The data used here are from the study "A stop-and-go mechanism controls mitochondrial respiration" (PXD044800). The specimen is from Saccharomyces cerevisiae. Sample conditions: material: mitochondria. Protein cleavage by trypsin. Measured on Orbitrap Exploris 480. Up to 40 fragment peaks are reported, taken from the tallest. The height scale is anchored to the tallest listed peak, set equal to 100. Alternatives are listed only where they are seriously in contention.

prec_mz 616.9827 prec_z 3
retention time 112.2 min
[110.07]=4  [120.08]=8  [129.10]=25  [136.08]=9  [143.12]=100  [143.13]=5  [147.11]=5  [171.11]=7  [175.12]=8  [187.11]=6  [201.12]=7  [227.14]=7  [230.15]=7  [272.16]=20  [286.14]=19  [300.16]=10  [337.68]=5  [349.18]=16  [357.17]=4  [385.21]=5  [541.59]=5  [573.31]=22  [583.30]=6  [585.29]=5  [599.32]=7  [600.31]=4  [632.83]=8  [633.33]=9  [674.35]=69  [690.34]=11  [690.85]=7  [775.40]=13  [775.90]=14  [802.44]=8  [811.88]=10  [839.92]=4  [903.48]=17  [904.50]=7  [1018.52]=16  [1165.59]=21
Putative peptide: [+57.0215]-LEGIDVFDTKPLDSSR
Estimated probability: 0.75
Runners-up: LE[+57.0215]GIDVFDTKPLDSSR (prob. 0.10)
The fragments leave the site open.
Neutral mass: 1847.926 Da
Fragment annotation (top candidate): 120.08: imm(F), 143.12: a1, 171.11: b1, 175.12: y1, 230.15: internal-TK, 272.16: a2, 286.14: internal-GID, 300.16: b2, 337.68: y6²⁺, 349.18: y3, 357.17: b3, 385.21: internal-GIDV, 583.30: y10²⁺, 585.29: b5, 632.83: y11²⁺, 633.33: y11²⁺ 13C, 674.35: y6, 690.34: y12²⁺, 775.40: y14²⁺, 775.90: y14²⁺ 13C, 802.44: y7, 839.92: y15²⁺, 903.48: y8, 1018.52: y9, 1165.59: y10